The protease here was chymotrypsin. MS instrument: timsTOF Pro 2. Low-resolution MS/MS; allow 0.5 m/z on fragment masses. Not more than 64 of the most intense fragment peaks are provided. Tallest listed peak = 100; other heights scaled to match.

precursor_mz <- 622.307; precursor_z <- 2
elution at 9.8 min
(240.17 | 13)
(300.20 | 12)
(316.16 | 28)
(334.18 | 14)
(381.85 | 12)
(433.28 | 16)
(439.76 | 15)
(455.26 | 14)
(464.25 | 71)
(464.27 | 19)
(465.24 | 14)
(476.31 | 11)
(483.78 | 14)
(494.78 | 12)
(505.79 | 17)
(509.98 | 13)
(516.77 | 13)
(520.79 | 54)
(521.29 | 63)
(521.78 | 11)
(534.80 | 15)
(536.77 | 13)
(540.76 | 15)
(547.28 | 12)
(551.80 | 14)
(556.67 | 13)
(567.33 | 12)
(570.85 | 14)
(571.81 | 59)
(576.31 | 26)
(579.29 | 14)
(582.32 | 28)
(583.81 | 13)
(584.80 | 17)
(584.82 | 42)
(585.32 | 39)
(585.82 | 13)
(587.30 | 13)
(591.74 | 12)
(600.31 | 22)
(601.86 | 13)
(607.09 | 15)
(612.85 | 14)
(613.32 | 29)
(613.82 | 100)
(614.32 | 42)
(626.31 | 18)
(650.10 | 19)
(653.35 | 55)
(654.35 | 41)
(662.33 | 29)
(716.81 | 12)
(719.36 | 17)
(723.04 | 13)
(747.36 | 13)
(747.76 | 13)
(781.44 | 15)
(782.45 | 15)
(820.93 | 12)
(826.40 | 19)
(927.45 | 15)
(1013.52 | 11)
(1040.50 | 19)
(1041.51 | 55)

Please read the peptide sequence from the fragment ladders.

Precursor: m/z 622.307; charge: 2+; neutral mass: 1242.599 Da.

The y ions, taken from the C-terminus, build up from water plus a proton (19.018):
y 582.32: +563.30 = an unassigned stretch
y 653.35: +71.03 = A
y 781.44: +128.09 = K/Q
y 1041.51: +260.07 = a gap (could be E + M, or F + L/I, or L/I + M(+15.99), or P + Y, in either order)
From the end of the y ladder to the whole peptide (MH+): 202.10 = a gap (could be A + M, or D + S, or T + T, in either order)

Reading the b ions from the N-terminus, with a proton (1.007) as the start:
b 334.18: +333.17 = a gap (could be F + W, or M(+15.99) + W, in either order)
b 662.33: +328.15 = an unassigned stretch
b 719.36: +57.03 = G
b 927.45: +208.09 = a gap (could be A + H, in either order)
b 1040.50: +113.05 = L/I
From the last b ion to the whole peptide (MH+, less water): 185.10 = a gap (could be A + N, or G + K/Q, in either order)

The complement of y 1041.51 lies 131.08 from b 334.18: M
The complement of y 781.44 lies 128.99 from b 334.18: E

Partial sequence: [gap 202.10]ME(K/Q)AG[gap 208.09]L[gap 185.10]. Any L could be I.

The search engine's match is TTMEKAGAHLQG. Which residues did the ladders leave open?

202.10: TT, 202.095 by calculation
208.09: AH, 208.096 by calculation
185.10: QG, 185.080 by calculation
Total: 1242.603 Da calculated, 1242.599 Da from the precursor.

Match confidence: secure, 99%
Peak identities: 464.25: b9^2+ | 521.29: y10^2+ | 571.81: y11^2+ | 653.35: y7 | 1041.51: y10 | 520.79: b10^2+ | 584.82: b11^2+ | 613.32: precursor-H2O^2+ | 662.33: b6 | 582.32: y6 | 316.16: b3-H2O | 1040.50: b10 | 719.36: b7 | 927.45: b9 | 781.44: y8 | 334.18: b3 | 300.20: y3-NH3